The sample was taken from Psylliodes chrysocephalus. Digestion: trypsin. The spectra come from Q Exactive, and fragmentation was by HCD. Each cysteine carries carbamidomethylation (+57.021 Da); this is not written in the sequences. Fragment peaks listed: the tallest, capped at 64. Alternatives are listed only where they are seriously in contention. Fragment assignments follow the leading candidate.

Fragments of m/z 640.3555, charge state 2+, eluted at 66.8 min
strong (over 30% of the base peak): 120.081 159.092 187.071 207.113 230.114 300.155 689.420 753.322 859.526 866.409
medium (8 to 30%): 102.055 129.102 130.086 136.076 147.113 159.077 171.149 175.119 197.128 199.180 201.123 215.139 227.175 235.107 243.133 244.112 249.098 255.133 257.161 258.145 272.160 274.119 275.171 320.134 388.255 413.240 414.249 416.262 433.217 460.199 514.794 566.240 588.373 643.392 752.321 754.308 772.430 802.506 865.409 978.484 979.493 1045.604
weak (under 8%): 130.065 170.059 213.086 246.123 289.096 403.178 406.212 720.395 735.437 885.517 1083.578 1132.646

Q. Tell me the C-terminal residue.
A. It is lysine (K).

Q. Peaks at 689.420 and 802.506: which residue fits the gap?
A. The distance between the peaks is 113.086, which fits the residue mass of leucine or isoleucine (L/I), 113.084.

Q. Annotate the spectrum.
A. 120.081 = immonium F; 129.102 = y1-H2O; 130.086 = y1-NH3; 147.113 = y1; 159.092 = immonium W; 207.113 = a2; 235.107 = b2; 257.161 = y2-H2O; 258.145 = y2-NH3; 272.160 = int(GLT); 275.171 = y2; 388.255 = y3; 403.178 = b3-H2O; 460.199 = b4-H2O; 514.794 = y9-NH3++; 588.373 = y5; 689.420 = y6; 802.506 = y7; 859.526 = y8; 1045.604 = y9; 1132.646 = y10

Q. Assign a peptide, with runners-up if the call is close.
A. FSWGLTSLIQK
Probability correct: 99%